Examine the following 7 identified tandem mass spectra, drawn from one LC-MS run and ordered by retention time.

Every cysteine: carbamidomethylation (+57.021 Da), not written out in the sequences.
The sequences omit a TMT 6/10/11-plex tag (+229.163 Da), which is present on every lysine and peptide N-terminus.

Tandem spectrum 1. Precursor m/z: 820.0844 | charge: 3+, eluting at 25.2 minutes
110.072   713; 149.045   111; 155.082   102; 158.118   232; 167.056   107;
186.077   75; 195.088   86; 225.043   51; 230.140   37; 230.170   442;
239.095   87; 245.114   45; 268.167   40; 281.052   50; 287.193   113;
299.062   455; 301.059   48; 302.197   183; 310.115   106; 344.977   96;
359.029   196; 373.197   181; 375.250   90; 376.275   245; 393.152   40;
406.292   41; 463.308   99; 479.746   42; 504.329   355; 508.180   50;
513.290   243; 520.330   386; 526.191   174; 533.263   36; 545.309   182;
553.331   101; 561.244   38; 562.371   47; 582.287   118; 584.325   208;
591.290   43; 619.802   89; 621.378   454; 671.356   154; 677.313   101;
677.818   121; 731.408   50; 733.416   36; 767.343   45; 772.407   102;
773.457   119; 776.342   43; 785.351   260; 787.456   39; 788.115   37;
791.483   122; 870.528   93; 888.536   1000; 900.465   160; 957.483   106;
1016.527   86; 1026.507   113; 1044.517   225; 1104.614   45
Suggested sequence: GPEASTQGSHGDTDPGLTGSK as its M+1 isotope
Certainty: 99%
PTMs: only the fixed ones; Elemental formula: C96[13C]8H167N27[15N]2O39; Theoretical neutral mass: 2456.2185 Da; Explained intensity: 64%; Protein: Condensin complex subunit 1 (Ncapd2, A0A0R4J0H7); Species: Mus musculus
Fragment ions: H immonium (110.072); int(PG) (155.082); int(HG) (195.088); intact tag (230.170); int(PGL) (268.167); b1 (287.193); int(HGD) (310.115); y1 (376.275); y2 (463.308); b3 (513.290); y3 (520.330); b10-H2O^2 (582.287); b4 (584.325); b10^2 (591.290); b11^2 (619.802); y4 (621.378); b5 (671.356); b12^2 (677.313); b12^2 iso1 (677.818); b6 (772.407); b14-H2O^2 (776.342); b14^2 (785.351); y6 (791.483); y7-H2O (870.528); y7 (888.536); b7 (900.465); b8 (957.483); a9 (1016.527); b9-H2O (1026.507); b9 (1044.517); y9 (1104.614)

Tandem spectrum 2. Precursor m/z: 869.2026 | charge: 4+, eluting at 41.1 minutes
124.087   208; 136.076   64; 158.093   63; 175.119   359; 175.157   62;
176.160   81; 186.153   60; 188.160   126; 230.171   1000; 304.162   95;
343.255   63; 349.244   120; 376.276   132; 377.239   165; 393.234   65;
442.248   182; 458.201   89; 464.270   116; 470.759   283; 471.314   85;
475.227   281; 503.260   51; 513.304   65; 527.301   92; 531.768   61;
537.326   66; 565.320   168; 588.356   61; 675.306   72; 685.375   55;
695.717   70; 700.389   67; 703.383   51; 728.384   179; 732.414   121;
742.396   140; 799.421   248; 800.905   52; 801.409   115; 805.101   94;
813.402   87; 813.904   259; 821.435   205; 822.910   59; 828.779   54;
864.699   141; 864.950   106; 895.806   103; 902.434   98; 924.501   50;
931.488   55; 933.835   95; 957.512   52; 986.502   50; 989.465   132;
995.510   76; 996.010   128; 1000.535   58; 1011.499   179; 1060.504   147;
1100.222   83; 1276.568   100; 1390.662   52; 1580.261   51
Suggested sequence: FSTYAPDKDENKLSEASGGLAENGER as its M+1 isotope
Certainty: 98%
PTMs: only the fixed ones; Elemental formula: C141[13C]12H241N36[15N]3O52; Theoretical neutral mass: 3471.7726 Da; Explained intensity: 63%; Protein: Zinc finger CCCH domain-containing protein 15 (Zc3h15, Q3TIV5); Species: Mus musculus
Fragment ions: Y immonium (136.076); y1-NH3 (158.093); y1 (175.119); intact tag (230.171); y2 (304.162); a1 (349.244); b1 (377.239); y4-NH3 (458.201); b2 (464.270); y4 (475.227); a3 (537.326); b3 (565.320); y6 (675.306); int(PDKD) (685.375); a4 (700.389); b4 (728.384); b9^2 (742.396); b5 (799.421); b15^3 (805.101); y19^3 (821.435); b16^3 (828.779); prec-NH3^4 (864.699); prec-NH3^4 iso1 (864.950); b19^3 (895.806); y9 (902.434); y17-H2O^2 (986.502); y10 (989.465); y17^2 (995.510); y17^2 iso1 (996.010); b7 (1011.499); y11 (1060.504); b25^3 (1100.222); y13 (1276.568)

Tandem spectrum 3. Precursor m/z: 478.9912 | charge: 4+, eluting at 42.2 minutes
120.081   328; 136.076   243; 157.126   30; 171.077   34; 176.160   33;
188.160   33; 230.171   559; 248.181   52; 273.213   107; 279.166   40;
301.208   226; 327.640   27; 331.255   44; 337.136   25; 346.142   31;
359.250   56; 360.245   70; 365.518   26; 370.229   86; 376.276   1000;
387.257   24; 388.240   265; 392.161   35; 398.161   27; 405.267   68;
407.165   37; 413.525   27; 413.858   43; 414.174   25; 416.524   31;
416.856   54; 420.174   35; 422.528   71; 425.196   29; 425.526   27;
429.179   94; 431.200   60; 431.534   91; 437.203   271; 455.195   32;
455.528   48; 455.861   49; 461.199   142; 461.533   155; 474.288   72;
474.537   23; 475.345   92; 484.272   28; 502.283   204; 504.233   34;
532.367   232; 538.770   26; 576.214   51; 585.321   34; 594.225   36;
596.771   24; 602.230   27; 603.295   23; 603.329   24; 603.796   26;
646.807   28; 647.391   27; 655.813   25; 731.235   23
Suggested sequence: ASNTSEVYFDGVK plus a calcium ion in place of two protons (+37.947 Da), site not determined
Certainty: 90%
Protein: Very long-chain specific acyl-CoA dehydrogenase, mitochondrial (Acadvl, P50544); Species: Mus musculus
Fragment ions: F immonium (120.081); Y immonium (136.076); intact tag (230.171); a1 (273.213); b1 (301.208); y1-NH3 (359.250); a2 (360.245); b2-H2O (370.229); y1 (376.276); b2 (388.240); a3 (474.288); y2 (475.345); b3-H2O (484.272); b3 (502.283); y3 (532.367); y7-H2O^2 (538.770); b4-H2O (585.321); y8-H2O^2 (603.295); b4 (603.329); y8-H2O^2 iso1 (603.796); y9-H2O^2 (646.807); y9^2 (655.813)

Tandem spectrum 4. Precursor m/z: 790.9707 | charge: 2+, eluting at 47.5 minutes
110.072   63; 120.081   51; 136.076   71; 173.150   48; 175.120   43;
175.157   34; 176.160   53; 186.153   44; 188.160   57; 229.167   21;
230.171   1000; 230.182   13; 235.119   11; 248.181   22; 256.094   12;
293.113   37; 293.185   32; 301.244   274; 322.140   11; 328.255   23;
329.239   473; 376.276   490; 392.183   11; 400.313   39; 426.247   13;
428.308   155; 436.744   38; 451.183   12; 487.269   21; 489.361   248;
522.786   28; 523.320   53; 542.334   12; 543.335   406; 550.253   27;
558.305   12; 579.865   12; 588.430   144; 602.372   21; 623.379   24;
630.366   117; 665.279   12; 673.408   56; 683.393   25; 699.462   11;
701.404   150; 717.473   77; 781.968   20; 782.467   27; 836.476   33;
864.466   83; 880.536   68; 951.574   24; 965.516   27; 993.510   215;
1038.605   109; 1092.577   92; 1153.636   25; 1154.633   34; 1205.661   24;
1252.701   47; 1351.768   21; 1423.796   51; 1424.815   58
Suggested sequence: VVDSAYEVIK
Certainty: 99%
PTMs: only the fixed ones; Elemental formula: C67[13C]8H123N13[15N]2O21; Theoretical neutral mass: 1579.9227 Da; Explained intensity: 84%; Cleavage: one end was not made by the enzyme
Fragment ions: Y immonium (136.076); intact tag (230.171); int(YE) (293.113); a1 (301.244); int(SAY) (322.140); b1 (329.239); y1 (376.276); int(YEV) (392.183); a2 (400.313); b2 (428.308); int(SAYE) (451.183); y2 (489.361); b3 (543.335); y3 (588.430); a4 (602.372); b4 (630.366); a5 (673.408); b5-H2O (683.393); y4-H2O (699.462); b5 (701.404); y4 (717.473); prec-H2O^2 (781.968); prec-H2O^2 iso1 (782.467); a6 (836.476); b6 (864.466); y5 (880.536); y6 (951.574); a7 (965.516); b7 (993.510); y7 (1038.605); b8 (1092.577); y8 (1153.636); y8 iso1 (1154.633); b9 (1205.661); y9 (1252.701)

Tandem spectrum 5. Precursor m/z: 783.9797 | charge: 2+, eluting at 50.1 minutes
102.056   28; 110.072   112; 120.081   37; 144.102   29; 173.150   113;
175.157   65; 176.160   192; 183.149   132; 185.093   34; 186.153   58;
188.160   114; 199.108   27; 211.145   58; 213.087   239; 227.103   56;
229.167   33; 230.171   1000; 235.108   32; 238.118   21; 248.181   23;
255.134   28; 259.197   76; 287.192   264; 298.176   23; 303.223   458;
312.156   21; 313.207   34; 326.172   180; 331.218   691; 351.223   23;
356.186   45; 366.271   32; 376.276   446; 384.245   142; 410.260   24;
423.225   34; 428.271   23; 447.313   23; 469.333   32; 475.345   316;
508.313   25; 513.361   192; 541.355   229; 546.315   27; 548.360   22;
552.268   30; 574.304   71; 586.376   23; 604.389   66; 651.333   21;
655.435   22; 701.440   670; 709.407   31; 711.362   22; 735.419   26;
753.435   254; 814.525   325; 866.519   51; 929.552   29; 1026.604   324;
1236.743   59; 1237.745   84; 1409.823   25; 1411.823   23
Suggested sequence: TPIPDLPEVK
Certainty: 99%
PTMs: only the fixed ones; Elemental formula: C67[13C]8H125N13[15N]2O20; Theoretical neutral mass: 1565.9434 Da; Explained intensity: 77%; Cleavage: one end was not made by the enzyme
Fragment ions: E immonium (102.056); int(PI-CO) (183.149); int(PD-CO) (185.093); int(PE-CO) (199.108); int(PI) (211.145); int(PD) (213.087); int(PE) (227.103); intact tag (230.171); a1 (303.223); int(IPD) (326.172); b1 (331.218); y1 (376.276); b2-H2O (410.260); int(PIPD) (423.225); b2 (428.271); y2 (475.345); a3 (513.361); b3 (541.355); int(PDLPE) (552.268); y3-H2O (586.376); y3 (604.389); int(PDLPEV) (651.333); y4 (701.440); b5-H2O (735.419); b5 (753.435); y5 (814.525); b6 (866.519); y6 (929.552); y7 (1026.604); y9 (1236.743); y9 iso1 (1237.745)

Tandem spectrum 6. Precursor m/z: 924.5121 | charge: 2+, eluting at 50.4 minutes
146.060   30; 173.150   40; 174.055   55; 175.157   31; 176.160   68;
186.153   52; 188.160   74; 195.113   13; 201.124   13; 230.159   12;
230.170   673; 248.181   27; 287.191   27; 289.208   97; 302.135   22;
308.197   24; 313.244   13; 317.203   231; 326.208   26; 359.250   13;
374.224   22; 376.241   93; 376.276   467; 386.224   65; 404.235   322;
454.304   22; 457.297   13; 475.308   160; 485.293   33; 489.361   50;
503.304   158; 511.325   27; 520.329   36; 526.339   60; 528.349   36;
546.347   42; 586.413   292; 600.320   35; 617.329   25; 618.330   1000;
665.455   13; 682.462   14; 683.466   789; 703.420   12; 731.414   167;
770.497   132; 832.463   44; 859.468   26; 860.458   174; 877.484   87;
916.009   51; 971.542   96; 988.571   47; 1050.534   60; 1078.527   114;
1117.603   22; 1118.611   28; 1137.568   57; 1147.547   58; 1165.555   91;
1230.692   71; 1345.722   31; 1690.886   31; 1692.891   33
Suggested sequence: SSVDLEW(+31.99)SPPLK
Certainty: 90%
PTMs: dioxidation on W7; Elemental formula: C78[13C]8H136N16[15N]2O26; Theoretical neutral mass: 1847.0082 Da; Explained intensity: 85%; Protein: Titin (Ttn, A2ASS6); Species: Mus musculus
Fragment ions: int(PP) (195.113); intact tag (230.170); a1 (289.208); int(SVD) (302.135); int(PPL) (308.197); b1 (317.203); y1-NH3 (359.250); a2 (376.241); y1 (376.276); b2-H2O (386.224); b2 (404.235); a3 (475.308); b3-H2O (485.293); y2 (489.361); b3 (503.304); y3 (586.413); b4-H2O (600.320); b4 (618.330); y4-H2O (665.455); y4 (683.466); a5 (703.420); b5 (731.414); y5 (770.497); a6 (832.463); b6 (860.458); y6-NH3 (971.542); y6 (988.571); a7 (1050.534); b7 (1078.527); y7 (1117.603); y7 iso1 (1118.611); a8 (1137.568); b8-H2O (1147.547); b8 (1165.555); y8 (1230.692); y9 (1345.722)

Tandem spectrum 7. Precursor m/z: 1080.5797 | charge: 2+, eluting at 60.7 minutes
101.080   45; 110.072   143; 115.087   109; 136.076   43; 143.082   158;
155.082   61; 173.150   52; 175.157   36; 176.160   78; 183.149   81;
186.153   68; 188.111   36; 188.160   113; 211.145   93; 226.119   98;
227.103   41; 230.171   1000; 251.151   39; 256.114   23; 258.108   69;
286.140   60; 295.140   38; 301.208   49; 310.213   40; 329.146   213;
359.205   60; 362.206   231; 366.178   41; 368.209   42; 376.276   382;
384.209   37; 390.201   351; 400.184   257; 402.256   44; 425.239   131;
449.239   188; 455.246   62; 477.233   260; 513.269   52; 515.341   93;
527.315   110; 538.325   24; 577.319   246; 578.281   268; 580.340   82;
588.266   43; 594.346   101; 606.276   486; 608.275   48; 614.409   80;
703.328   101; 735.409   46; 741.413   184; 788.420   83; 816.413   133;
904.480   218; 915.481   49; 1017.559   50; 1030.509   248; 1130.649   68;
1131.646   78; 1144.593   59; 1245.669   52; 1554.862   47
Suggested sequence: CSEPLVDLIYFW(+31.99)K
Certainty: 90%
PTMs: dioxidation on W12; Elemental formula: C96[13C]8H156N18[15N]2O27S; Theoretical neutral mass: 2159.1379 Da; Explained intensity: 67%; Protein: LIM and cysteine-rich domains protein 1 (Lmcd1, Q8VEE1); Species: Mus musculus
Fragment ions: Y immonium (136.076); int(PL-CO) (183.149); int(PL) (211.145); int(EP) (227.103); intact tag (230.171); int(PLV) (310.213); a1 (362.206); y1 (376.276); b1 (390.201); int(PLVD) (425.239); a2 (449.239); b2 (477.233); int(PLVDL) (538.325); y2-NH3 (577.319); a3 (578.281); b3-H2O (588.266); y2 (594.346); b3 (606.276); b4 (703.328); y3 (741.413); a5 (788.420); b5 (816.413); y4 (904.480); b6 (915.481); y5 (1017.559); b7 (1030.509); y6 (1130.649); y6 iso1 (1131.646); y7 (1245.669)

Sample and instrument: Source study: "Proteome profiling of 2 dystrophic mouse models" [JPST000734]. Species sampled: Mus musculus. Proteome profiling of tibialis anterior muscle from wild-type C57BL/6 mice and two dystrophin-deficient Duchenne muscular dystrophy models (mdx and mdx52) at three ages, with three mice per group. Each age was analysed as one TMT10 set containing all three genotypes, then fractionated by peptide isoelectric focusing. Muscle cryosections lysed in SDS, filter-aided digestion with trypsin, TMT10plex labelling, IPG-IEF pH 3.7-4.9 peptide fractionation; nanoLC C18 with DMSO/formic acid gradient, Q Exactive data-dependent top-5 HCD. Conditions of this sample: strain: C57BL/6 background; material: tibialis anterior muscle; health: mixed: healthy and Duchenne muscular dystrophy models; multiplexed genotypes: wild type, mdx, mdx52 (3 mice each); fraction: IEF fraction 42. Digestion: trypsin. Mass spectrometer Q Exactive, fragmentation HCD.